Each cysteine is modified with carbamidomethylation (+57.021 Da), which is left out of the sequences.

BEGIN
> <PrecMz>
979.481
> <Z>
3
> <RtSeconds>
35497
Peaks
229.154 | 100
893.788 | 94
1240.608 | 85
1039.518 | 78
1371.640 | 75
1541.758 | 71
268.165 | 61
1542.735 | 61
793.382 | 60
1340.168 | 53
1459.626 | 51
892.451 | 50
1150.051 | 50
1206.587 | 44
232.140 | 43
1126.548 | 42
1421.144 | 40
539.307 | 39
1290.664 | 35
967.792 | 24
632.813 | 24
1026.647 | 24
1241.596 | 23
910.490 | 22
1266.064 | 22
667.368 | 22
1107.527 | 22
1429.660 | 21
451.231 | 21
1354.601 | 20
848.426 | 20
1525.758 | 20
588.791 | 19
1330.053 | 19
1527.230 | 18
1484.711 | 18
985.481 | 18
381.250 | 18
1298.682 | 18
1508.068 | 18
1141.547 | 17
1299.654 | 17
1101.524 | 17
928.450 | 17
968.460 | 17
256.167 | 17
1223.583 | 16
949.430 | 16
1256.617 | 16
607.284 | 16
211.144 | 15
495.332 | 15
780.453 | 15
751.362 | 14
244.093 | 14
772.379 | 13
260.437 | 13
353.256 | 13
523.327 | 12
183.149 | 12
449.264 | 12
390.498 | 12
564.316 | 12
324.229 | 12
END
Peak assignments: 451.231: y3 | 564.316: y4 | 793.382: y6 | 892.451: y7 | 1039.518: y8 | 1126.548: y9 | 1240.608: y10 | 1371.640: y11 | 1484.711: y12 | 1541.758: y13 | 1101.524: y19 2+ | 848.426: b8 | 632.813: b12 2+ | 949.430: b18 2+ | 1223.583: y10-NH3 | 1354.601: y11-NH3 | 588.791: b11-NH3 2+
Match: QVHPDTGISSK(carb)AMGIMNSFVNDIFER [60%]; (carb)-QVHPDTGISSKAMGIMNSFVNDIFER [40%]
The peaks do not settle the modification site.
Measured neutral mass: 2935.421 Da

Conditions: Sample organism: Homo sapiens. The sample: material: cell lysate tryptic digest; method: 1D RP UHPLC-MS/MS, 600 min gradient. Digested with trypsin. Spectra were acquired by HCD fragmentation.